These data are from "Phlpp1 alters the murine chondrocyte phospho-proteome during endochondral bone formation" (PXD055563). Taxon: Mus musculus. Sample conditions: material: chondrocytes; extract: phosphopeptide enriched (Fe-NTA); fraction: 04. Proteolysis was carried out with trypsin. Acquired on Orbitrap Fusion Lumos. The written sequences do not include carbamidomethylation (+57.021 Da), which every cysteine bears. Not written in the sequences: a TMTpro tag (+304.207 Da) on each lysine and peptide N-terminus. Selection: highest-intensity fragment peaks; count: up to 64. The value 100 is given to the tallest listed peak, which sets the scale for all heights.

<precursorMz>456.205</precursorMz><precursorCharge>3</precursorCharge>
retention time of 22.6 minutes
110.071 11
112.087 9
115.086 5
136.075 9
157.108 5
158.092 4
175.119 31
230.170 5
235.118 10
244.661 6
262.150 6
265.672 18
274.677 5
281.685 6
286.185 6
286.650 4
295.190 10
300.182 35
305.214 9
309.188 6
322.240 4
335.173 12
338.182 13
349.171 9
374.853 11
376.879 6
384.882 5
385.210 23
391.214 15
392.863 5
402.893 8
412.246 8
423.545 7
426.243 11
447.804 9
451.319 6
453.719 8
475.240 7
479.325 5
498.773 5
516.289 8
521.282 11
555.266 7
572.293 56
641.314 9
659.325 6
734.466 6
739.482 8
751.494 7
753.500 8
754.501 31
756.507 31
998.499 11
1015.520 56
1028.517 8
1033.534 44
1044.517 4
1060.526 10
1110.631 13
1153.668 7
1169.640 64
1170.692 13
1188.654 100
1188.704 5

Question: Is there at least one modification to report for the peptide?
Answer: Yes, it is modified: phosphorylation on S1 and phosphorylation on S3.

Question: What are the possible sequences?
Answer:
- S[+79.9663]RS[+79.9663]PHYR (99%)

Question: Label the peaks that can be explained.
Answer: immonium H 110.07, immonium R-17 112.09, immonium Y 136.08, y1-18 157.11, y1-17 158.09, y1 175.12, b2-98^2 265.67, y4^2 286.65, tag ion 305.21, y2 338.18, b3-98^2 349.17, parent-98^3 423.55, y3 475.24, y4-17 555.27, y4 572.29, y5-98 641.31

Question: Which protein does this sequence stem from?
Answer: CLK4-associating serine/arginine rich protein (Clasrp, Q8CFC7), residues 661 to 667.